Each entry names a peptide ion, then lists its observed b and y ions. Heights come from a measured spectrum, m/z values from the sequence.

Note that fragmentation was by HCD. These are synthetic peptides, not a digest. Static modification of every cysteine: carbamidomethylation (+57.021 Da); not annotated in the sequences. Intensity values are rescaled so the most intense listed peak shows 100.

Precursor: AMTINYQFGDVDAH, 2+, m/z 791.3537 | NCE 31
156.08 66 y1
203.08 63 b2
227.11 48 y2
304.13 100 b3
342.14 44 y3
417.22 8 b4
441.21 31 y4
444.70 1 y8²⁺
526.23 2 y9²⁺
531.26 5 b5
556.24 13 y5
583.25 1 y10²⁺
613.26 58 y6
694.32 8 b6
760.33 73 y7
822.38 1 b7
888.38 20 y8
1051.45 39 y9
1165.49 56 y10
1278.57 10 y11
1379.62 8 y12

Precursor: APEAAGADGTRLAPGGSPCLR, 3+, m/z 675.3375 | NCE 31
169.10 30 b2
175.12 8 y1
298.14 43 b3
369.18 23 b4
422.21 13 y8²⁺
440.21 11 b5
545.29 6 y4
555.78 7 b12²⁺
591.30 1 b13²⁺
671.36 54 y13²⁺
689.34 2 y6
728.87 20 y14²⁺
746.36 6 y7
764.39 17 y15²⁺
792.90 100 y16²⁺
828.42 79 y17²⁺
843.41 34 y8
863.94 89 y18²⁺
914.45 6 y9
928.46 71 y19²⁺
976.98 4 y20²⁺
1027.54 1 y10
1181.59 4 b13

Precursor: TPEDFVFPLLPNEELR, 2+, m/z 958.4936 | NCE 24
175.12 2 y1
199.11 4 b2
288.20 3 y2
328.15 5 b3
417.25 2 y3
443.18 16 b4
540.81 2 y9²⁺
546.29 1 y4
590.25 26 b5
614.34 5 y10²⁺
660.33 1 y5
689.31 52 b6
737.41 1 y12²⁺
757.38 49 y6
836.38 34 b7
859.44 1 y14²⁺
870.47 11 y7
907.97 3 y15²⁺
933.44 1 b8
983.55 4 y8
1046.52 4 b9
1080.60 100 y9
1159.60 10 b10
1227.67 51 y10
1256.66 1 b11
1326.74 12 y11
1473.81 3 y12
1499.74 1 b13
1588.84 2 y13
1628.78 1 b14
1717.88 1 y14
1741.87 1 b15

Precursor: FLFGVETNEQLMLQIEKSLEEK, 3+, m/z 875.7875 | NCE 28
147.11 9 y1
261.16 69 b2
276.16 10 y2
408.23 7 b3
465.25 12 b4
564.32 5 b5
605.31 7 y5
733.41 7 y6
794.93 9 y13²⁺
859.46 6 y14²⁺
862.45 6 y7
916.48 22 y15²⁺
967.00 44 y16²⁺
975.54 6 y8
1031.52 83 y17²⁺
1081.06 19 y18²⁺
1103.59 7 y9
1109.57 83 y19²⁺
1111.08 11 b19²⁺
1183.10 100 y20²⁺
1216.68 8 y10
1240.12 9 b21²⁺
1347.72 8 y11

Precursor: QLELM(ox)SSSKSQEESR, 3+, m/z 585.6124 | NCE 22
175.12 1 y1
242.15 10 b2
260.62 1 y4²⁺
262.15 8 y2
324.65 2 y5²⁺
368.17 3 y6²⁺
371.19 4 b3
391.19 5 y3
432.21 5 y7²⁺
475.73 9 y8²⁺
510.76 1 b9²⁺
519.25 20 y9²⁺
520.24 15 y4
562.76 100 y10²⁺
618.30 1 b11²⁺
636.28 75 y11²⁺
648.29 5 y5
682.82 1 b12²⁺
692.82 43 y12²⁺
735.33 7 y6
747.34 2 b13²⁺
757.34 61 y13²⁺
813.89 10 y14²⁺
950.45 1 y8

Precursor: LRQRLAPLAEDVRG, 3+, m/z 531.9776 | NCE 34
232.14 1 y2
270.19 1 b2
277.68 5 b4²⁺
331.21 70 y3
334.22 2 b5²⁺
369.74 3 b6²⁺
398.25 1 b3
418.27 1 b7²⁺
428.73 4 y8²⁺
446.24 2 y4
474.81 2 b8²⁺
510.33 2 b9²⁺
554.35 1 b4
574.85 5 b10²⁺
598.84 1 y11²⁺
632.36 100 b11²⁺
646.32 9 y6
662.87 3 y12²⁺
681.90 2 b12²⁺
738.47 1 b6
759.40 4 y7
856.45 6 y8
927.49 1 y9
1040.57 1 y10

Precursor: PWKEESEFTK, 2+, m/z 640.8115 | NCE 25
147.11 10 y1
248.16 10 y2
284.14 86 b2
395.23 9 y3
412.23 13 b3
499.25 15 y8²⁺
517.23 1 b8²⁺
524.27 3 y4
541.28 10 b4
567.76 4 b9²⁺
592.29 50 y9²⁺
611.30 14 y5
670.32 7 b5
740.35 18 y6
757.35 1 b6
869.39 56 y7
886.39 7 b7
997.48 100 y8
1033.46 8 b8
1134.51 8 b9
1183.56 17 y9